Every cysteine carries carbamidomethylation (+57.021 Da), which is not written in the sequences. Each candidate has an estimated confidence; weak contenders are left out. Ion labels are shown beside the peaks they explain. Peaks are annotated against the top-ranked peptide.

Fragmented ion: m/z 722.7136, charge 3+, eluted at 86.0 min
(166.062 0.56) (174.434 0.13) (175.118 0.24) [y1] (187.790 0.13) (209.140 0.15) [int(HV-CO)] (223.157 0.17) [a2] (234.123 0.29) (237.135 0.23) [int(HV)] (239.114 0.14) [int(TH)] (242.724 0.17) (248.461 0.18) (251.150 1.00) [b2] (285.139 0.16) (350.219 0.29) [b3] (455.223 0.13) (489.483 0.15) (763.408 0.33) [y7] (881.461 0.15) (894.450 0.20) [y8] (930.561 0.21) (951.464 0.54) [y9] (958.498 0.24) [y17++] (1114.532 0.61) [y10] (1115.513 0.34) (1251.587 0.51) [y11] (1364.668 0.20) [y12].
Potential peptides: {"IHVLTHTLHYGMGVFEGVR": "99%"}
Calculated monoisotopic mass: 2165.1204 Da; Error: -0.7 ppm; Backbone bonds with an ion: 9 of 18; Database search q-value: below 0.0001; Protein match: Branched-chain-amino-acid aminotransferase (ilvE, Q1LR47); Position in protein: 24-42; Species: Cupriavidus metallidurans; Measured neutral mass: 2165.119 Da; Stretches of unproven order: I1-H2, L4-T7, G13-V18

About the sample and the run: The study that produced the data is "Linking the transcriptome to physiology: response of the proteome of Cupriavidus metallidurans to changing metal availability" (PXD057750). The biological source of the sample is Cupriavidus metallidurans CH34. Conditions of this sample: medium: Tris-buffered mineral salt medium with sodium gluconate. For digestion, trypsin was used. Which instrument and fragmentation? Orbitrap Exploris 480 and HCD.